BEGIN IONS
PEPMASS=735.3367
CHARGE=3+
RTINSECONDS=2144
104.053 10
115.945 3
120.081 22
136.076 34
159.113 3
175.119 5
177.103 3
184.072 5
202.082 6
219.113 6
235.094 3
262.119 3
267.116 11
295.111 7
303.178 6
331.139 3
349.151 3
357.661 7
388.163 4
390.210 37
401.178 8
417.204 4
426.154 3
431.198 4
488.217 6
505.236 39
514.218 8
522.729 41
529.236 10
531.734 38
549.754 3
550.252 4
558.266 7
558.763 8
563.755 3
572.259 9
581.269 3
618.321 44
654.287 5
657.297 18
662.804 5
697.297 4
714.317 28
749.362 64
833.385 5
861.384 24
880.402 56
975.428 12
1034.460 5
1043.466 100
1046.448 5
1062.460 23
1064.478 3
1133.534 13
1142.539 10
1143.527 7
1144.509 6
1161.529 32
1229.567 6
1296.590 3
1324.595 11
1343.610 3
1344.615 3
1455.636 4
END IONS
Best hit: REDQQGFNSVYMMLDSGAR [firm, 99%]
Elemental formula: C91H142N28O32S2; Calculated monoisotopic mass: 2202.9786 Da; Precursor mass error: +4.4 ppm; Intensity explained: 92%; Bond coverage: 15 of 18; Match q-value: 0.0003; Source protein: DNA-directed RNA polymerase subunit beta' (rpoC, F0RA29); Position in protein: 718-736; Organism: Cellulophaga lytica; Observed mass: 2202.988 Da; Residues whose order the peaks leave open: R1-D3, G17-A18
Fragment assignments: 175.119 y1; 303.178 y3; 390.210 y4; 505.236 y5; 618.321 y6; 749.362 y7; 880.402 y8; 1043.466 y9; 1142.539 y10; 1229.567 y11; 1343.610 y12; 401.178 b3; 529.236 b4; 657.297 b5; 714.317 b6; 357.661 b6++; 861.384 b7; 431.198 b7++; 975.428 b8; 488.217 b8++; 1062.460 b9; 531.734 b9++; 1161.529 b10; 581.269 b10++; 1324.595 b11; 662.804 b11++; 1455.636 b12; 697.297 b6-NH3; 349.151 b6-NH3++; 522.729 b9-H2O++; 1143.527 b10-H2O; 1144.509 b10-NH3; 572.259 b10-H2O++; 654.287 b11-NH3++; 833.385 a7; 1034.460 a9; 1133.534 a10; 1296.590 a11; 184.072 internal NS-H2O; 202.082 internal NS; 262.119 internal FN; 267.116 internal YM-CO; 295.111 internal YM; 426.154 internal YMM; 104.053 Imm-M; 120.081 Imm-F; 136.076 Imm-Y; 1344.615 y12 M+1

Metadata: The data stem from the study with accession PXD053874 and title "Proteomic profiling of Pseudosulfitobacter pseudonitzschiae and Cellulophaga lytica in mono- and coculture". The study covers Cellulophaga lytica and Pseudosulfitobacter pseudonitzschiae. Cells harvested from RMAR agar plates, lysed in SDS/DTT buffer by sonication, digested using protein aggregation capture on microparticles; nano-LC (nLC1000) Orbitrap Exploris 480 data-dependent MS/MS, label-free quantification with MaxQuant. Recorded for this sample: material: cells from agar colonies; medium: RMAR agar (1.2% agar). Digest: trypsin. Acquisition: HCD on Orbitrap Exploris 480.